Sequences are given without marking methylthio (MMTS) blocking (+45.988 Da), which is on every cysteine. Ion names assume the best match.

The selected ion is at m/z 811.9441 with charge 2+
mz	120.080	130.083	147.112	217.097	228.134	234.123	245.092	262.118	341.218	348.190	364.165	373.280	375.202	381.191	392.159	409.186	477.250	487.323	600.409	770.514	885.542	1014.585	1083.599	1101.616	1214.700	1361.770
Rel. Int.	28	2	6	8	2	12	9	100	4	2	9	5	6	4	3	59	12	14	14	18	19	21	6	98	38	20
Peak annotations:
y(1): 147.112
y(3): 373.280
y(4): 487.323
y(5): 600.409
y(7): 770.514
y(8): 885.542
y(9): 1014.585
y(10): 1101.616
y(11): 1214.700
y(12): 1361.770
b(2): 262.118
b(3): 409.186
y(10)-H2O: 1083.599
b(2)-NH3: 245.092
b(3)-NH3: 392.159
a(2): 234.123
a(3): 381.191
internal LN: 228.134
internal ILN: 341.218
internal FLS: 348.190
internal NFL: 375.202
immonium F: 120.080
Top candidate: FNFLSEDGILNLIK - secure
Intensity explained: 94%
Backbone bonds with an ion: 10 of 13
Neutral mass: 1621.874 Da

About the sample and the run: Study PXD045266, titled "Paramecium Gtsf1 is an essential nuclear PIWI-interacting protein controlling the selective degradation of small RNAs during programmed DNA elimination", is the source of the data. The sample under study is from Paramecium triaurelia. The sample: strain: 51; material: whole cells; time: about 1.5 h before onset of autogamy; extract: anti-FLAG immunoprecipitation. Proteolysis: trypsin. Acquisition instrument: LTQ Orbitrap Elite.